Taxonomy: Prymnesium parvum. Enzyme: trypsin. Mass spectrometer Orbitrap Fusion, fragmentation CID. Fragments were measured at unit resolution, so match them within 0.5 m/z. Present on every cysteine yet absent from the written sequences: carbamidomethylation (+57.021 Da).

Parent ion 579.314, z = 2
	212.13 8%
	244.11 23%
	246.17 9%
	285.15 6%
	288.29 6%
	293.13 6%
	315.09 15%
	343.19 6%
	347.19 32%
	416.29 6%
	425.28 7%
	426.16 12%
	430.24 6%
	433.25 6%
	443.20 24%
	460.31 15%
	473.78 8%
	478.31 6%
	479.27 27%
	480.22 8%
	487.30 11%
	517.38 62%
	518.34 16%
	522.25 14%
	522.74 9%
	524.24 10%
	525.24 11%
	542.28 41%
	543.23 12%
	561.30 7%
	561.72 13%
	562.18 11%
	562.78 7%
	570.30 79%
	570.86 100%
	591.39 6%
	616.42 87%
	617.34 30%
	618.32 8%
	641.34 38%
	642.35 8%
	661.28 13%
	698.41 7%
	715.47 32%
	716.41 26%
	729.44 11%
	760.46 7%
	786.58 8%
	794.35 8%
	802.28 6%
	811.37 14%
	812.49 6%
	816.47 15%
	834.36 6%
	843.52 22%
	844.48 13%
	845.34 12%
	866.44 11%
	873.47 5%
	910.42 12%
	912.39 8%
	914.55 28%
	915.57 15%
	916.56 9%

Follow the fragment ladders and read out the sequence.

The neutral mass of the precursor (m/z 579.314, 2+) is 1156.613 Da.

y ions, from the C-terminus, starting at water plus a proton (19.018):
y2 246.17: +227.15 = possibly A + R, or K/Q + V, or L/I + N (order not shown)
y3 347.19: +101.02 = T
y4 460.31: +113.12 = L/I
y5 517.38: +57.07 = G
y6 616.42: +99.04 = V
y7 715.47: +99.05 = V
y8 786.58: +71.11 = A
y9 843.52: +56.94 = G
y10 914.55: +71.03 = A
What remains between the final y ion and the whole peptide (MH+)? 243.07 = possibly D + K/Q, or E + N, or G + W, or R + S (order not shown)

For the b series, read from the N-terminus and start from a proton (1.007):
b2 244.11: +243.10 = possibly D + K/Q, or E + N, or G + W, or R + S (order not shown)
b3 315.09: +70.98 = A
b? 443.20: +128.11 = possibly K/Q, or A + G (order not shown)
b? 542.28: +99.08 = V
b? 641.34: +99.06 = V
b? 811.37: +170.03 = possibly A + V, or G + L/I (order not shown)
b? 912.39: +101.02 = T
Step from the last b ion to MH+ less water: 227.22 = possibly A + R, or K/Q + V, or L/I + N (order not shown)

Together the steps give (243.10 Da)AGAVVGLT(227.15 Da), with each open stretch written as its mass. I and L are not distinguished.

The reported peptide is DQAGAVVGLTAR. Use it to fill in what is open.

The gap of 243.10 is DQ, calculated 243.086.
The gap of 227.15 is AR, calculated 227.138.
Total: 1156.620 Da calculated, 1156.613 Da from the precursor.

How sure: 0.99
Marked peaks:
246.17 → y2
347.19 → y3
460.31 → y4
517.38 → y5
616.42 → y6
715.47 → y7
786.58 → y8
843.52 → y9
914.55 → y10
244.11 → b2
315.09 → b3
443.20 → b5
542.28 → b6
641.34 → b7
811.37 → b9
912.39 → b10
425.28 → b5-H2O
426.16 → b5-NH3
524.24 → b6-H2O
525.24 → b6-NH3
794.35 → b9-NH3
570.30 → p-H2O++
518.34 → y5 isotope
543.23 → b6 isotope
617.34 → y6 isotope
642.35 → b7 isotope
812.49 → b9 isotope
844.48 → y9 isotope
915.57 → y10 isotope